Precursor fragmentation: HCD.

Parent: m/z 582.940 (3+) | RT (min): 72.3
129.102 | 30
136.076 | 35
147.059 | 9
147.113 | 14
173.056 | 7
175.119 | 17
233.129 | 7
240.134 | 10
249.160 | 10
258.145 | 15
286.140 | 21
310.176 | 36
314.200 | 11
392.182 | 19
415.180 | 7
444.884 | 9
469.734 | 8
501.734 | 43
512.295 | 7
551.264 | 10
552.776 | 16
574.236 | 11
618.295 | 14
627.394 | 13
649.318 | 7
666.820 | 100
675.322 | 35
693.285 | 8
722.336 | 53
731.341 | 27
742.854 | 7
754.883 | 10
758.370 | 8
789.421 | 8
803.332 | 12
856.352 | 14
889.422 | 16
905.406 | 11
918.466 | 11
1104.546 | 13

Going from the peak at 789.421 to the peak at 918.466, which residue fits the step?
The residue mass of glutamate (E) is 129.043, which matches the gap of 129.045.

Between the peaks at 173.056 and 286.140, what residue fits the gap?
The gap comes to 113.084. The residue that fits is leucine or isoleucine (L/I), residue mass 113.084.

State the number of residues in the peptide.
Length: 14 residues.

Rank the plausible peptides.
DGIEPMWEDEKNKR - almost certain, 99%

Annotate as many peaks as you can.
{"173.056": "b2", "175.119": "y1", "258.145": "a3", "286.140": "b3", "415.180": "b4", "552.776": "y8²⁺", "618.295": "y9²⁺", "666.820": "y10²⁺", "722.336": "y11-H2O²⁺", "731.341": "y11²⁺", "789.421": "y6", "918.466": "y7", "1104.546": "y8"}

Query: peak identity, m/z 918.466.
Identity of m/z 918.466: y7 - the last 7 residues (EDEKNKR), charge 1+.

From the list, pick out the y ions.
y1, y6, y7, y8, y9, y10 and y11.